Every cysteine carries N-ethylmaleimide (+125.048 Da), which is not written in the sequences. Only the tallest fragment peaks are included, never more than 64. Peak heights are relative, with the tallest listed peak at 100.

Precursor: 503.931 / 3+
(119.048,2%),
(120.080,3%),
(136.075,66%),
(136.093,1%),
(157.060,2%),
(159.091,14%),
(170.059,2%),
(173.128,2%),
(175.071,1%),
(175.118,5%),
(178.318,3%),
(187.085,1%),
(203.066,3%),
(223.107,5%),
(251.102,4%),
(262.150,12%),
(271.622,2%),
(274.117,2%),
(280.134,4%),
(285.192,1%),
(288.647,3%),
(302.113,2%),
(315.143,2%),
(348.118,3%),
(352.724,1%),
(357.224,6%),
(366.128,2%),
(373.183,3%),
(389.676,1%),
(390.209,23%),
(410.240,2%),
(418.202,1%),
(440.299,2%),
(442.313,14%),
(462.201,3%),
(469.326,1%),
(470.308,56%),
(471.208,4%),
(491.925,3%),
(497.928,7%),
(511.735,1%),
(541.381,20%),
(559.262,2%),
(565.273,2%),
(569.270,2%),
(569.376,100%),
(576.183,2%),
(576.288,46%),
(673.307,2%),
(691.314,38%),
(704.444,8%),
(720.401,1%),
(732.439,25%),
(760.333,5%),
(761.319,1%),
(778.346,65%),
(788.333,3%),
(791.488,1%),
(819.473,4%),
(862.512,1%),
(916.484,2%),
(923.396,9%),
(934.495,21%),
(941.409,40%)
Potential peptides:
1. RLSIVYSDWQSR, 99%
Modified residues: none | Formula: C67H104N20O20 | Explained intensity: 94% | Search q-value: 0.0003
Identified fragments:
(119.048,2%) n/a,
(120.080,3%) n/a,
(136.075,66%) imm Y,
(136.093,1%) n/a,
(157.060,2%) n/a,
(159.091,14%) imm W,
(170.059,2%) n/a,
(173.128,2%) n/a,
(175.071,1%) int(SD-CO),
(175.118,5%) y1,
(178.318,3%) n/a,
(187.085,1%) n/a,
(203.066,3%) int(SD),
(223.107,5%) int(YS-CO),
(251.102,4%) int(YS),
(262.150,12%) y2,
(271.622,2%) n/a,
(274.117,2%) int(DW-CO),
(280.134,4%) y4-NH3 2+,
(285.192,1%) b5 2+,
(288.647,3%) y4 2+,
(302.113,2%) int(DW),
(315.143,2%) int(WQ),
(348.118,3%) int(YSD-H2O),
(352.724,1%) n/a,
(357.224,6%) b3,
(366.128,2%) int(YSD),
(373.183,3%) y3-NH3,
(389.676,1%) y6 2+,
(390.209,23%) y3,
(410.240,2%) b7 2+,
(418.202,1%) n/a,
(440.299,2%) n/a,
(442.313,14%) a4,
(462.201,3%) y7-H2O 2+,
(469.326,1%) n/a,
(470.308,56%) b4,
(471.208,4%) y7 2+,
(491.925,3%) n/a,
(497.928,7%) precursor-H2O 3+,
(511.735,1%) y8-H2O 2+,
(541.381,20%) a5,
(559.262,2%) y4-NH3,
(565.273,2%) n/a,
(569.270,2%) n/a,
(569.376,100%) b5,
(576.183,2%) n/a,
(576.288,46%) y4,
(673.307,2%) y5-H2O,
(691.314,38%) y5,
(704.444,8%) a6,
(720.401,1%) n/a,
(732.439,25%) b6,
(760.333,5%) y6-H2O,
(761.319,1%) y6-NH3,
(778.346,65%) y6,
(788.333,3%) n/a,
(791.488,1%) n/a,
(819.473,4%) b7,
(862.512,1%) n/a,
(916.484,2%) b8-H2O,
(923.396,9%) y7-H2O,
(934.495,21%) b8,
(941.409,40%) y7

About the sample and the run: Species in the dataset: Yarrowia lipolytica and Rhodotorula toruloides. Recorded for this sample: strain: IFO0880; material: cells; method: label-free data-dependent acquisition, Orbitrap Fusion Lumos. The protease here was trypsin. Fragmentation: HCD.